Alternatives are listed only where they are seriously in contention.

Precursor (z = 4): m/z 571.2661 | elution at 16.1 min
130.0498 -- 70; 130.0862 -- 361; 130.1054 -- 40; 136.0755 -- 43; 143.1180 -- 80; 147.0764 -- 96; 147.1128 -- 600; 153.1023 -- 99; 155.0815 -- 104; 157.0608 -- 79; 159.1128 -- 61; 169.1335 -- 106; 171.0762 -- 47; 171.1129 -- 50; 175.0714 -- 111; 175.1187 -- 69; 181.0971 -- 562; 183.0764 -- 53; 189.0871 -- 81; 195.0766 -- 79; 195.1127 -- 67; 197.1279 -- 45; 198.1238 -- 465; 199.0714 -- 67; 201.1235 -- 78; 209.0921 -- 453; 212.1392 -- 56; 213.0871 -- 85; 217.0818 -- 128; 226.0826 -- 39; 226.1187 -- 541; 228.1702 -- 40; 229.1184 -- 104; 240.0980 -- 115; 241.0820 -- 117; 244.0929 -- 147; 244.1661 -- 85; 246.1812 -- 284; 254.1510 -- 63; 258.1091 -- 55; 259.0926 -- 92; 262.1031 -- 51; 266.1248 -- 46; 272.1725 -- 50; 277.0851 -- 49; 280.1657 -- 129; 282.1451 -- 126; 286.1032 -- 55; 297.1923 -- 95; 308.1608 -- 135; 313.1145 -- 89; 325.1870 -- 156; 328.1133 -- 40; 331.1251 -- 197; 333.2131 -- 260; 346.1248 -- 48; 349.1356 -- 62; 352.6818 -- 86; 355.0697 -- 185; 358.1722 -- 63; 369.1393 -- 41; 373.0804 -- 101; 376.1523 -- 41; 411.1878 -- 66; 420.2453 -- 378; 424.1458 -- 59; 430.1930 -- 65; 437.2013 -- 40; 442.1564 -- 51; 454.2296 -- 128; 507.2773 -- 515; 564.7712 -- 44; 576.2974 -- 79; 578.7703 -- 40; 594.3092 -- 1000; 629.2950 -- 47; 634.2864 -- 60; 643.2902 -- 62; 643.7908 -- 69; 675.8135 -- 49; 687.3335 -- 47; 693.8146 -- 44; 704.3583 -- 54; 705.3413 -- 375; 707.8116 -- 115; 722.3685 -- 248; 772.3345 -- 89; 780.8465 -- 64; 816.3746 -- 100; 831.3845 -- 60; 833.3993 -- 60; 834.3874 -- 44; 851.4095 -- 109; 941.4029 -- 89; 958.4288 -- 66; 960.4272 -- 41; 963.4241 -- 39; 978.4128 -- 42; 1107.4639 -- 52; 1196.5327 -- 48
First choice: [+42.0106]-QAVEMKNDKSEEEQSSSSVK
How sure: 98%
Modifications: acetylation on the N-terminus; Intensity explained: 55%; Backbone bonds with an ion: 11 of 19; Protein: Heterogeneous nuclear ribonucleoproteins C1/C2 (HNRNPC, P07910); Position in protein: 224-243; Organism: Homo sapiens; Order taken from the database: A2-D8, S10-E12
Fragment matches: y1-NH3 at 130.0862, internal AV-CO at 143.1180, internal SS-CO at 147.0764, y1 at 147.1128, internal SS-H2O at 157.0608, b1 at 171.0762, internal AV at 171.1129, internal SS at 175.0714, internal SE-CO at 189.0871, internal SE-H2O at 199.0714, internal VE-CO at 201.1235, internal SE at 217.0818, y2-H2O at 228.1702, internal VE at 229.1184, internal EQ-H2O at 240.0980, internal EE-H2O at 241.0820, internal SSS-H2O at 244.0929, y2 at 246.1812, internal EQ at 258.1091, internal EE at 259.0926, internal SSS at 262.1031, internal SEE-H2O at 328.1133, y3 at 333.2131, internal SEE at 346.1248, internal SSSS at 349.1356, y7-H2O(2+) at 352.6818, internal KND at 358.1722, y4 at 420.2453, y5 at 507.2773, y6-H2O at 576.2974, b10-NH3(2+) at 578.7703, y6 at 594.3092, b11-NH3(2+) at 643.2902, b11-NH3(2+) iso1 at 643.7908, y7-H2O at 704.3583, y7-NH3 at 705.3413, b12-NH3(2+) at 707.8116, y7 at 722.3685, b13-NH3(2+) at 772.3345, b13(2+) at 780.8465, y8-H2O at 833.3993, y8-NH3 at 834.3874, y8 at 851.4095, b8-NH3 at 941.4029, b8 at 958.4288, y9-NH3 at 963.4241, y11 at 1196.5327

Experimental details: The biological material was derived from Homo sapiens. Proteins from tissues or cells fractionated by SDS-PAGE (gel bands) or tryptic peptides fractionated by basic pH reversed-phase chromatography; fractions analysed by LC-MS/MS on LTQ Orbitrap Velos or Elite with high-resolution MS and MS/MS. Recorded for this sample: clinical group: histologically normal; time: fetal; material: heart; extract: SDS-PAGE gel protein fractionation; method: gel fractionation, LTQ Orbitrap Velos; fraction: 17. Digestion enzyme: trypsin. The peptide ions were fragmented by HCD.